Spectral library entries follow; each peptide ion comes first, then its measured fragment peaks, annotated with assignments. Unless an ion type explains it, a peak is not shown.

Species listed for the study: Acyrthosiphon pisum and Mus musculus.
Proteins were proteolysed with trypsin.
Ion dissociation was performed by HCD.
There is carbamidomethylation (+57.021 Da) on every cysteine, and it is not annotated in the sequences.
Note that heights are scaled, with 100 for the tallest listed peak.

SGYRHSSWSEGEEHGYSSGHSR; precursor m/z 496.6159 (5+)
110.071, 100 [imm(H)]; 117.066, 7 [a2]; 136.076, 25 [imm(Y)];
159.092, 50 [imm(W)]; 175.119, 12 [y1]; 187.071, 5 [internal EG];
189.087, 12 [internal SE-CO]; 195.088, 7 [internal HG]; 200.109, 14 [y3 2+];
217.082, 6 [internal SE]; 228.619, 5 [y4 2+]; 262.151, 25 [y2];
267.109, 6 [internal EH]; 301.146, 11 [b5 2+]; 315.651, 8 [y6 2+];
329.818, 10 [y9 3+]; 335.657, 7 [b6-H2O 2+]; 344.662, 11 [b6 2+];
379.172, 9 [b7-H2O 2+]; 388.178, 6 [b7 2+]; 399.210, 10 [y3];
425.694, 6 [y8 2+]; 456.231, 13 [y4]; 464.225, 11 [b4];
481.217, 5 [b8 2+]; 494.223, 16 [y9 2+]; 515.728, 6 [b9-H2O 2+];
543.263, 14 [y5]; 549.740, 5 [y10-H2O 2+]; 601.284, 15 [b5];
617.764, 7 [b11 2+]; 630.295, 32 [y6]; 651.776, 24 [y12 2+];
682.285, 5 [b12 2+]; 688.317, 6 [b6]; 707.292, 6 [y13-H2O 2+];
716.301, 6 [y13 2+]; 757.338, 7 [b7-H2O]; 759.813, 16 [y14 2+];
775.348, 14 [b7]; 793.358, 12 [y7]; 850.380, 39 [y8];
987.440, 9 [y9]
Est. probability: 99%

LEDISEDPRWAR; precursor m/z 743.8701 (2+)
112.087, 7 [imm(R-NH3)]; 175.119, 40 [y1]; 215.139, 25 [a2];
243.134, 23 [b2]; 246.156, 5 [y2]; 316.150, 4 [internal DIS];
332.109, 8 [internal SED]; 358.161, 66 [b3]; 432.235, 16 [y3];
443.250, 12 [a4]; 445.193, 6 [internal EDIS]; 471.246, 5 [b4];
511.277, 11 [internal PRWA]; 565.291, 49 [y9 2+]; 571.309, 4 [y4-NH3];
622.804, 15 [y10 2+]; 668.363, 78 [y5-NH3]; 685.389, 100 [y5];
687.324, 7 [b6]; 734.862, 5 [parent-H2O 2+]; 783.389, 7 [y6-NH3];
802.346, 9 [b7]; 912.431, 6 [y7-NH3]; 999.464, 30 [y8-NH3];
1016.490, 9 [y8]; 1112.547, 7 [y9-NH3]; 1227.575, 13 [y10-NH3];
1244.601, 4 [y10]; 1284.622, 6 [a11]; 1312.614, 5 [b11];
1356.617, 6 [y11-NH3]
Est. probability: 99%